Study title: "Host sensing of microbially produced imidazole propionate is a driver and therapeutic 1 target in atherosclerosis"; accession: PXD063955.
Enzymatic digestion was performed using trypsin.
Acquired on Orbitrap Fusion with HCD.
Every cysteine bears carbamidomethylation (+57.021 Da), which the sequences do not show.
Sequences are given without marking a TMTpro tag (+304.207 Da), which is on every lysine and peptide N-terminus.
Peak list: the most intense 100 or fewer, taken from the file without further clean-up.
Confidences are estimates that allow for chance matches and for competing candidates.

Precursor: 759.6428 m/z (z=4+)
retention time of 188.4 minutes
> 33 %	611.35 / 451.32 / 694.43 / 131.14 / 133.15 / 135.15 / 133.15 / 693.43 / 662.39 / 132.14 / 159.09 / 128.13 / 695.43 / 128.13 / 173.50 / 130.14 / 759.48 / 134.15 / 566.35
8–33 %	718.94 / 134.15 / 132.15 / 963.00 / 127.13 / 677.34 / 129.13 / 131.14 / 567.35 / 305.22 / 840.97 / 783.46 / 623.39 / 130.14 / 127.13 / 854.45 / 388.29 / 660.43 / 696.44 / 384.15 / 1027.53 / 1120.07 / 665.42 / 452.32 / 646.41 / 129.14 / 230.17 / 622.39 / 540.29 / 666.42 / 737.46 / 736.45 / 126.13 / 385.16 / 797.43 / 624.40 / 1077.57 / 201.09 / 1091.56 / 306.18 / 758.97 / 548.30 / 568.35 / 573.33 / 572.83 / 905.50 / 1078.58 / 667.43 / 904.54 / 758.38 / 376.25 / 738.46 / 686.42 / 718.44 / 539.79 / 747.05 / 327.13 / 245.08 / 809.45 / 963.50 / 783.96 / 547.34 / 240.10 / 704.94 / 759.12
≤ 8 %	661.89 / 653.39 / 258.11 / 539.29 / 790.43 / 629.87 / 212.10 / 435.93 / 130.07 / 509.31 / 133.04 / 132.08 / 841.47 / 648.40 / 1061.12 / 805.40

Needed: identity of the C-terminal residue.
It is lysine (K).

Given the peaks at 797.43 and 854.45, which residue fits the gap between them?
A difference of 57.02 is observed; it matches glycine (G), residue mass 57.02.

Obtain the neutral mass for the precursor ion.
3034.542 Da, from (m/z − 1.00728) × 4.

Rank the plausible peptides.
AGDELTKIEDEDEQGWCK
Conf.: confident

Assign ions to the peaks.
126.13: reporter ion, 127.13: reporter ion, 127.13: reporter ion, 128.13: reporter ion, 128.13: reporter ion, 129.13: reporter ion, 129.14: reporter ion, 130.14: reporter ion, 130.14: reporter ion, 131.14: reporter ion, 131.14: reporter ion, 132.14: reporter ion, 132.15: reporter ion, 133.04: immonium C(cam), 133.15: reporter ion, 133.15: reporter ion, 134.15: reporter ion, 134.15: reporter ion, 135.15: reporter ion, 159.09: immonium W, 240.10: int EQ-H2O, 245.08: int DE, 258.11: int EQ, 305.22: intact tag, 306.18: y(2)++, 376.25: b(1), 451.32: y(1), 452.32: y(1) isotope, 548.30: b(3), 611.35: y(2), 653.39: b(7)-H2O++, 662.39: b(7)++, 677.34: b(4), 718.94: b(8)++, 783.46: b(9)++, 783.96: b(9)++ isotope, 790.43: b(5), 797.43: y(3), 840.97: b(10)++, 841.47: b(10)++ isotope, 854.45: y(4), 905.50: b(11)++, 963.00: b(12)++, 963.50: b(12)++ isotope, 1027.53: b(13)++, 1091.56: b(14)++, 1120.07: b(15)++

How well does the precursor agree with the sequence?
Error +1.5 ppm vs. calculated m/z 759.6417.

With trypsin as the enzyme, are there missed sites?
The count is 1, after K7.

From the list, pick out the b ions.
b1, b3, b4, b5, b7, b8, b9, b10, b11, b12, b13, b14 and b15.